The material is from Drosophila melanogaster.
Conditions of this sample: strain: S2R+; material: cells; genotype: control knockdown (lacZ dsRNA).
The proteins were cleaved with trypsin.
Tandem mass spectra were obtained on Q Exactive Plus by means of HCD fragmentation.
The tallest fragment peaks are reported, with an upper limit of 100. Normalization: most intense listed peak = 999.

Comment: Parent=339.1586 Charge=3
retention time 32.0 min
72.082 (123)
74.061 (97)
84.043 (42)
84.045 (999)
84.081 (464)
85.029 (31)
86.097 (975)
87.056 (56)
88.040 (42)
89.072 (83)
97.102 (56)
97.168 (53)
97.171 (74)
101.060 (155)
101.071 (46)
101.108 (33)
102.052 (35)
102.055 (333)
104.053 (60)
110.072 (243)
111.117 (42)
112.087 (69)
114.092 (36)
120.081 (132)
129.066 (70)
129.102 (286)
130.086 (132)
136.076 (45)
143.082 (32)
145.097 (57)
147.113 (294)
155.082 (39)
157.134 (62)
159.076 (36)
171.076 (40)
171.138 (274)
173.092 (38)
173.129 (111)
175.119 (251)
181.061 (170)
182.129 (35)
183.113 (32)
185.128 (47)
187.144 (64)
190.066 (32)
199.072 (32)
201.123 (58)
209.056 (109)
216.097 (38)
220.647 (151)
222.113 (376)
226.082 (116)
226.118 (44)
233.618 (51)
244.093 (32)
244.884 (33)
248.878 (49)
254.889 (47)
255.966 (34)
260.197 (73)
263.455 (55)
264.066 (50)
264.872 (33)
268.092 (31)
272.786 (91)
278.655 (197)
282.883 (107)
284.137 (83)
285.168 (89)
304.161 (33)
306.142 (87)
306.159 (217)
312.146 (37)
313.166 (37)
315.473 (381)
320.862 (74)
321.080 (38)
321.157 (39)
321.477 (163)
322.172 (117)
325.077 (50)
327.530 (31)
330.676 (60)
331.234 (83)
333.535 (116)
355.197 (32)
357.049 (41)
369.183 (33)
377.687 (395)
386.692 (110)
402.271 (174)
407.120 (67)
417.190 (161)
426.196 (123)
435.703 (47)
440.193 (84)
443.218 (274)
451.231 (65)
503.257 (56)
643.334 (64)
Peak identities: 84.05 -> immonium E-H2O, 86.10 -> immonium L/I, 87.06 -> immonium N, 102.06 -> a1, 104.05 -> immonium M, 110.07 -> immonium H, 112.09 -> immonium R-NH3, 175.12 -> y1, 216.10 -> a2, 222.11 -> y3 2+, 226.08 -> b2-H2O, 244.09 -> b2, 278.66 -> y4 2+, 306.16 -> y2, 313.17 -> y5-H2O 2+, 322.17 -> y5 2+, 377.69 -> y6-H2O 2+, 386.69 -> y6 2+, 426.20 -> y3-NH3, 443.22 -> y3, 643.33 -> y5
Call: ENESLHMR
Confidence in the match: 99%
Mods: none
Calculated monoisotopic mass: 1014.4553 Da
Error: -1.3 ppm
Explained intensity: 43%
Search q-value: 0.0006
Organism: Drosophila melanogaster
Observed mass: 1014.454 Da